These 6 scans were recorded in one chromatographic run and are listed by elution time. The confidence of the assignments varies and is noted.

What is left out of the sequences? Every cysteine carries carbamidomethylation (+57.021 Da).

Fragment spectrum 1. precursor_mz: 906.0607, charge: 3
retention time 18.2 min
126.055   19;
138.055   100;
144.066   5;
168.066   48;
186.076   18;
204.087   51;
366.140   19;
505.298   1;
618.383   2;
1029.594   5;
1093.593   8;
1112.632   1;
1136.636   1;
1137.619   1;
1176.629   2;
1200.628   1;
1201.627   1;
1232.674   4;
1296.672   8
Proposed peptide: N[+1622.5816]M[+15.9949]TILETKK 0.90
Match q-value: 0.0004; From protein: Laminin subunit alpha-2 (Lama2, Q60675); Residues: 1806-1814; Observed mass: 2715.160 Da
Identified fragments:
138.055 oxonium HexNAc fragment
144.066 oxonium HexNAc fragment
168.066 oxonium HexNAc-2H2O
186.076 oxonium HexNAc-H2O
204.087 oxonium HexNAc
366.140 oxonium HexHexNAc
505.298 y4+
618.383 y5+
1093.593 Y0+
1296.672 Y1+

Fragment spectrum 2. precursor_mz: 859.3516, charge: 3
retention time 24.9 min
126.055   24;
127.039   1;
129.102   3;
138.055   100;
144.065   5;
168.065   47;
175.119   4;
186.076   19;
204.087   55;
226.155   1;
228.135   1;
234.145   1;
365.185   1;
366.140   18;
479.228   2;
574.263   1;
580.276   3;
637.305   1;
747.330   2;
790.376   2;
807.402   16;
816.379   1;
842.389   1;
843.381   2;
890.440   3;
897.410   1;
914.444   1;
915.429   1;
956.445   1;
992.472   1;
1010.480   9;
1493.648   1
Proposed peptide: NLTNMSK carrying about 1769 Da of N-glycan of unsettled composition 0.90
Observed mass: 2575.033 Da
Identified fragments:
129.102 y1-H2O+
138.055 oxonium HexNAc fragment
144.065 oxonium HexNAc fragment
168.065 oxonium HexNAc-2H2O
186.076 oxonium HexNAc-H2O
204.087 oxonium HexNAc
228.135 b2+
234.145 y2+
365.185 y3+
366.140 oxonium HexHexNAc
479.228 y4+
574.263 b5+
580.276 y5+
807.402 Y0+
1010.480 Y1+

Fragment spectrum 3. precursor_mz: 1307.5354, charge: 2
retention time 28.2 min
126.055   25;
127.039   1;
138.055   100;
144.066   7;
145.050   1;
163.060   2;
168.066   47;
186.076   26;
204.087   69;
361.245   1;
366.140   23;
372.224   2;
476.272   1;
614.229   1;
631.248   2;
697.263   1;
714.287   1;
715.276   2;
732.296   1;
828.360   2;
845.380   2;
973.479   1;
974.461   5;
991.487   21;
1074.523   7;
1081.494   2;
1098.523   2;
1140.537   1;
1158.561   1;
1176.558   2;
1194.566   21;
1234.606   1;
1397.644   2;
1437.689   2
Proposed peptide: LGACN[+1622.5816]DTLK 0.90
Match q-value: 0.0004; From protein: Antithrombin-III (Serpinc1, P32261); Residues: 125-133; Observed mass: 2613.056 Da
Identified fragments:
138.055 oxonium HexNAc fragment
144.066 oxonium HexNAc fragment
168.066 oxonium HexNAc-2H2O
186.076 oxonium HexNAc-H2O
204.087 oxonium HexNAc
361.245 y3+
366.140 oxonium HexHexNAc
476.272 y4+
614.229 b6-NH3+
631.248 b6+
714.287 b7-H2O+
715.276 b7-NH3+
732.296 b7+
828.360 b8-NH3+
845.380 b8+
991.487 Y0+
1194.566 Y1+
1397.644 Y2+

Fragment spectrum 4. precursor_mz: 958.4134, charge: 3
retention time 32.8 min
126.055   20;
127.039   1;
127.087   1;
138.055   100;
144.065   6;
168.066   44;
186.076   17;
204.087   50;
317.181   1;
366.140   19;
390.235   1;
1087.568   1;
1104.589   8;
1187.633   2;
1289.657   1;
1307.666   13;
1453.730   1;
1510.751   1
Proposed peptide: no confident match
Observed mass: 2872.218 Da

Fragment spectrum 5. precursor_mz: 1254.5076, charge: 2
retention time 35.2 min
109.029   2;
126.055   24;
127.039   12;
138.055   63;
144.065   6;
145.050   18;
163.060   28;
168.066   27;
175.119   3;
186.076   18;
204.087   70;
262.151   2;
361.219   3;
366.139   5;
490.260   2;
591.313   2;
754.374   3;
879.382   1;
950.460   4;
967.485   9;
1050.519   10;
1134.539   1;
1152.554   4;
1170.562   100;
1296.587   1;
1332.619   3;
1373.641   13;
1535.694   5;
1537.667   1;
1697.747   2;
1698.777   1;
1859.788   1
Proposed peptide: VN[+1540.5285]YTEVSR 0.90
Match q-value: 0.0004; From protein: Alpha-N-acetylgalactosaminidase (Naga, Q9QWR8); Residues: 200-207; Observed mass: 2507.001 Da
Identified fragments:
138.055 oxonium HexNAc fragment
144.065 oxonium HexNAc fragment
168.066 oxonium HexNAc-2H2O
175.119 y1+
186.076 oxonium HexNAc-H2O
204.087 oxonium HexNAc
262.151 y2+
361.219 y3+
366.139 oxonium HexHexNAc
490.260 y4+
591.313 y5+
754.374 y6+
967.485 Y0+
1170.562 Y1+
1373.641 Y2+
1535.694 Y3+
1697.747 Y4+
1859.788 Y5+

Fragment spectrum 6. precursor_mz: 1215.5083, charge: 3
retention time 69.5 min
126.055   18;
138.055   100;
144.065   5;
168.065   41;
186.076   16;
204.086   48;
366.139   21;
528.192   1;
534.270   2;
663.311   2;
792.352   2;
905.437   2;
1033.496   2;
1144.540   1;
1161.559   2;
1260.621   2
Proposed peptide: unassigned
Observed mass: 3643.503 Da

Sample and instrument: Species of origin: Mus musculus. Conditions of this sample: material: pancreas. Digest: trypsin. The spectra were recorded on LTQ Orbitrap Velos.